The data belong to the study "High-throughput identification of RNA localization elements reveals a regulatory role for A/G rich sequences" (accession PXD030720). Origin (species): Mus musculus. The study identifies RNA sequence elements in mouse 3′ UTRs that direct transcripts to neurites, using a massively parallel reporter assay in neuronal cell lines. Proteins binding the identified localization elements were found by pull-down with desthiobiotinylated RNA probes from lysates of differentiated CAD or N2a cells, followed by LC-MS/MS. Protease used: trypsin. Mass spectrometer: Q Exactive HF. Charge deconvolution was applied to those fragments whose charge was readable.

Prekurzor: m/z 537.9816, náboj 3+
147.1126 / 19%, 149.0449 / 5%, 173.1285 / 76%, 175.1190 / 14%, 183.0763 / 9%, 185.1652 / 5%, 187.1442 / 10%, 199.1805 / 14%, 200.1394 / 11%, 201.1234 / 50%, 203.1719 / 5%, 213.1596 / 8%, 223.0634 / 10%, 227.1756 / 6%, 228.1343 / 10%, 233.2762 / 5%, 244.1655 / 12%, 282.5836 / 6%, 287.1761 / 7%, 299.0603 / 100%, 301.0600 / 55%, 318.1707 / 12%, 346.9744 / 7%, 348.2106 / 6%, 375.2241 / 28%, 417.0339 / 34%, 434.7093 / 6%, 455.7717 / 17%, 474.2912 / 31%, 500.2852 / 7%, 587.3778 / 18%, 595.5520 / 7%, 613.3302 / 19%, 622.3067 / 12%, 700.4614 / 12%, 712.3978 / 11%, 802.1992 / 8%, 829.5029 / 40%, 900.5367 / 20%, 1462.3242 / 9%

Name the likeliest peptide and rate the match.
* SILNANVAELLVVEK 99%

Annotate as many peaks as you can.
y1 (147.1126) | a2 (173.1285) | int LV-CO (185.1652) | int IL-CO (199.1805) | int LN-CO (200.1394) | b2 (201.1234) | int LV (213.1596) | int IL (227.1756) | int LN (228.1343) | y3 (375.2241) | y4 (474.2912) | y5 (587.3778) | b6 (613.3302) | y6 (700.4614) | b7 (712.3978) | y7 (829.5029) | y8 (900.5367)

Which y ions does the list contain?
y1, y3, y4, y5, y6, y7 and y8.

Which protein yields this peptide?
Dimethyladenosine transferase 1, mitochondrial (Tfb1m, Q8JZM0), residues 72 to 86.

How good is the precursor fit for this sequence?
Using the theoretical m/z of 537.9821, one obtains an error of -0.8 ppm.

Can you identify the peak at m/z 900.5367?
The signal at m/z 900.5367 corresponds to y8, namely the last 8 residues (AELLVVEK), charge 1+.